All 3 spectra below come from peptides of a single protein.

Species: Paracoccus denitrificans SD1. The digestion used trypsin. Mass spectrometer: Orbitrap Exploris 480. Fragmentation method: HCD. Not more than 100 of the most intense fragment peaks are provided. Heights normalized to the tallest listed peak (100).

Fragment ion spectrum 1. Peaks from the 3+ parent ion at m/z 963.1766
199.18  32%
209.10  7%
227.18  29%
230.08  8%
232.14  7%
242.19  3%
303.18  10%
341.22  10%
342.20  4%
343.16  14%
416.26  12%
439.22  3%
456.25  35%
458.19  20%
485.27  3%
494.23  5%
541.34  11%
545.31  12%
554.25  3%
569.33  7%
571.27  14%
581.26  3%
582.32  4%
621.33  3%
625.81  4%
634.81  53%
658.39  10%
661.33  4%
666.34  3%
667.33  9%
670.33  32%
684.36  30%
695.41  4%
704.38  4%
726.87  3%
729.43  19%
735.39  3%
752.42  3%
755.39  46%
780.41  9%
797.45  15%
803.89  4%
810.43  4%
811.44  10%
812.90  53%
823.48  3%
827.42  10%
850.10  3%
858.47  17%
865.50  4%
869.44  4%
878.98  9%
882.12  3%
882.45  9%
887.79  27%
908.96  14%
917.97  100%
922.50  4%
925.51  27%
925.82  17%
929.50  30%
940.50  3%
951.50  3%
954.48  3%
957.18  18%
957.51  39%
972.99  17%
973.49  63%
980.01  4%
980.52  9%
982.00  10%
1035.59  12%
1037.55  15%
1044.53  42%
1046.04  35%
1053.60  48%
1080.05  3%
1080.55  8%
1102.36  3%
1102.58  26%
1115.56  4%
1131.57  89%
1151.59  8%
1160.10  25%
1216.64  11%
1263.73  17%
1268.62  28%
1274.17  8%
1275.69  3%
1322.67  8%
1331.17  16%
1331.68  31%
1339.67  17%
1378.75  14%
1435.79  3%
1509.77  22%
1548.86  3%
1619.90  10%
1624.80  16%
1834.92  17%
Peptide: LLNDLDLKQPIN[Deamidated]GIAHSDAEAIEIAGR
Certainty: 0.99
Could also be: none close
Fragment matches:
232.14: y2 +GR
303.18: y3 +A
416.26: y4 +I
545.31: y5 +E
658.39: y6 +I
729.43: y7 +A
858.47: y8 +E
929.50: y9 +A
1044.53: y10 +D
1131.57: y11 +S
1268.62: y12 +H
634.81: y12^2+
1339.67: y13 +A
670.33: y13^2+
726.87: y14^2+ +I
1509.77: y15 +G
755.39: y15^2+
1624.80: y16 +N[Deamidated]
812.90: y16^2+
869.44: y17^2+ +I
1834.92: y18 +P
917.97: y18^2+
982.00: y19^2+ +Q
1046.04: y20^2+ +K
1102.58: y21^2+ +L
1160.10: y22^2+ +D
1216.64: y23^2+ +L
1274.17: y24^2+ +D
1331.17: y25^2+ +N
887.79: y25^3+
227.18: b2 +LL
341.22: b3 +N
456.25: b4 +D
569.33: b5 +L
684.36: b6 +D
797.45: b7 +L
1053.60: b9 +KQ
1263.73: b11 +PI
1378.75: b12 +N[Deamidated]
1435.79: b13 +G
1548.86: b14 +I
1619.90: b15 +A
878.98: b16^2+ +H
922.50: b17^2+ +S
980.01: b18^2+ +D
1080.05: b20^2+ +AE
1115.56: b21^2+ +A
625.81: y12-18^2+
661.33: y13-18^2+
803.89: y16-18^2+
908.96: y18-18^2+
972.99: y19-18^2+
973.49: y19-17^2+
1151.59: y22-17^2+
1322.67: y25-17^2+
439.22: b4-17
666.34: b6-18
667.33: b6-17
780.41: b7-17
1035.59: b9-18
199.18: a2
541.34: a5
957.18: precursor-18^3+
957.51: precursor-17^3+
209.10: int(AH)
230.08: int(ND)
242.19: int(LK)
342.20: int(LDL)
343.16: int(LND)
458.19: int(NDLD)
485.27: int(DLKQ)
1331.68: y25^2+ 13C

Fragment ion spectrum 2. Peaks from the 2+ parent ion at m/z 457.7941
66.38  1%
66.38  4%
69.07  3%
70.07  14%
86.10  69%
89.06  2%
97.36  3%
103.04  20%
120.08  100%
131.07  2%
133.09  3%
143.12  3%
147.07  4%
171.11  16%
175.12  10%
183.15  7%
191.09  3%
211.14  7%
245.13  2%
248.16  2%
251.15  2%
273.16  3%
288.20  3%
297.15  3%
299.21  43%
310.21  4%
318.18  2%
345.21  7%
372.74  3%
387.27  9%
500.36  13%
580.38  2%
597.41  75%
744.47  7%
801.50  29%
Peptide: IGFPLVIR
Certainty: 0.99
Could also be: none close
Fragment matches:
175.12: y1 +R
288.20: y2 +I
387.27: y3 +V
500.36: y4 +L
597.41: y5 +P
299.21: y5^2+
744.47: y6 +F
372.74: y6^2+
801.50: y7 +G
171.11: b2 +IG
318.18: b3 +F
580.38: y5-17
143.12: a2
183.15: int(PL-28)
211.14: int(PL)
245.13: int(FP)
310.21: int(PLV)
70.07: Imm-P
86.10: Imm-L/I
120.08: Imm-F

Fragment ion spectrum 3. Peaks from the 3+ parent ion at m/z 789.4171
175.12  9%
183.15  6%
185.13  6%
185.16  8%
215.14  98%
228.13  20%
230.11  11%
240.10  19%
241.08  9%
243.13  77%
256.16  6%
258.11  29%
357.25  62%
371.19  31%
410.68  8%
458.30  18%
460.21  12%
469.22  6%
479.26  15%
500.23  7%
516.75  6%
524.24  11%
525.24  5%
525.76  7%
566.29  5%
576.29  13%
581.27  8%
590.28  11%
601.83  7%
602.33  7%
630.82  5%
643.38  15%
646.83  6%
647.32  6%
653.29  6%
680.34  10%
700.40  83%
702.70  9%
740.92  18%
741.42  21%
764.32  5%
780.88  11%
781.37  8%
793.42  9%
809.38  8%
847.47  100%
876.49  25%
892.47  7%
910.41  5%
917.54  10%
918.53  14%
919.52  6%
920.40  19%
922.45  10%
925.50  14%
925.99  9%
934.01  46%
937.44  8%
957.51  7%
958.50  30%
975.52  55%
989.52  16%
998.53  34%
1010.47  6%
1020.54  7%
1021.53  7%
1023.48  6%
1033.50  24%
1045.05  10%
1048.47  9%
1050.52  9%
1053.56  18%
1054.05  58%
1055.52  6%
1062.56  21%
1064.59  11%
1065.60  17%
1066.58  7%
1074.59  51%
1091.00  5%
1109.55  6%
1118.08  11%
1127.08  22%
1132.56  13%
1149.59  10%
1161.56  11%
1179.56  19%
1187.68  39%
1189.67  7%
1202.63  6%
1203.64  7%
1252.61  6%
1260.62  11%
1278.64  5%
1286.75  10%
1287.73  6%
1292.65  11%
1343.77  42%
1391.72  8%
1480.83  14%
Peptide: IEQEN[Deamidated]GTLHGVIVQFGGQTPLK
Certainty: 0.99
Could also be: none close
Fragment matches:
357.25: y3 +PLK
458.30: y4 +T
643.38: y6 +GQ
700.40: y7 +G
847.47: y8 +F
975.52: y9 +Q
1074.59: y10 +V
1187.68: y11 +I
1286.75: y12 +V
1343.77: y13 +G
1480.83: y14 +H
740.92: y14^2+
876.49: y17^2+ +GTL
934.01: y18^2+ +N[Deamidated]
998.53: y19^2+ +E
1062.56: y20^2+ +Q
1127.08: y21^2+ +E
243.13: b2 +IE
371.19: b3 +Q
1023.48: b9
1179.56: b11 +GV
590.28: b11^2+
1292.65: b12 +I
646.83: b12^2+
1391.72: b13 +V
957.51: y9-18
958.50: y9-17
479.26: y9-18^2+
989.52: y19-18^2+
1053.56: y20-18^2+
1054.05: y20-17^2+
1118.08: y21-18^2+
1161.56: b11-18
215.14: a2
228.13: int(VQ)
230.11: int(QT)
240.10: int(EQ-18)
258.11: int(EQ)
647.32: b12^2+ 13C
741.42: y14^2+ 13C

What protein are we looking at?
Carbamoyl phosphate synthase large chain (carB, A1B380).

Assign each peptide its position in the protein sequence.
IEQENGTLHGVIVQFGGQTPLK (647-668), LLNDLDLKQPINGIAHSDAEAIEIAGR (700-726), IGFPLVIR (727-734).

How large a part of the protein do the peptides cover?
Coverage: 57 of 1110 residues, 5%.